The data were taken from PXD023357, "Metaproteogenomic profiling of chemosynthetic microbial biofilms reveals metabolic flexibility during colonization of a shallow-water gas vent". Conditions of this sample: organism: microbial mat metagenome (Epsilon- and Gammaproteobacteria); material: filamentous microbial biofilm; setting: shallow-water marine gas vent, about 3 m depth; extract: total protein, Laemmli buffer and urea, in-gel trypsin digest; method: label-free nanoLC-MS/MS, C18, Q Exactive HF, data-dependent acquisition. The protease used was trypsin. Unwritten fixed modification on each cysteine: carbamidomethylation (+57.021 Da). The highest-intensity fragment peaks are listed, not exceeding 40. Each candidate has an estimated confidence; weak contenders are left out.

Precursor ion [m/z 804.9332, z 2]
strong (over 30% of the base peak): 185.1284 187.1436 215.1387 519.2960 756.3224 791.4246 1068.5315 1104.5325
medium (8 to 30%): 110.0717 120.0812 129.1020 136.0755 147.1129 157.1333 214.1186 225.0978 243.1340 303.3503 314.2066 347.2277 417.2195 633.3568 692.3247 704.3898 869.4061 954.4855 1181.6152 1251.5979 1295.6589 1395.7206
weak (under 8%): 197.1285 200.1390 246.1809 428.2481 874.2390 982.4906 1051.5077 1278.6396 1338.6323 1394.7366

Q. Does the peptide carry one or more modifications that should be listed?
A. Modifications to report: none.

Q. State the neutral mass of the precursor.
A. 1607.852 Da, calculated as (m/z − 1.00728) × 2.

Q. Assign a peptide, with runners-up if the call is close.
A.
#1 TIVNLNYSAGTQSLK - almost certain

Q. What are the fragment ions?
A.
y(1)-H2O 129.1020
immonium Y 136.0755
y(1) 147.1129
a(2) 187.1436
b(2)-H2O 197.1285
VN internal 214.1186
b(2) 215.1387
b(3) 314.2066
y(3) 347.2277
b(4) 428.2481
y(6) 633.3568
y(7) 704.3898
y(8) 791.4246
y(9) 954.4855
y(10)-NH3 1051.5077
y(10) 1068.5315
y(11) 1181.6152
y(12)-NH3 1278.6396
y(12) 1295.6589
y(13) 1394.7366

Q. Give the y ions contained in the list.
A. y1, y3, y6, y7, y8, y9, y10, y11, y12 and y13.

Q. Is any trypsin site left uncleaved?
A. None present.

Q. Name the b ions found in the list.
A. b2, b3 and b4.

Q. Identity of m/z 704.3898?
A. The annotation at m/z 704.3898 is y(7), which stands for the last 7 residues (AGTQSLK), charge 1+.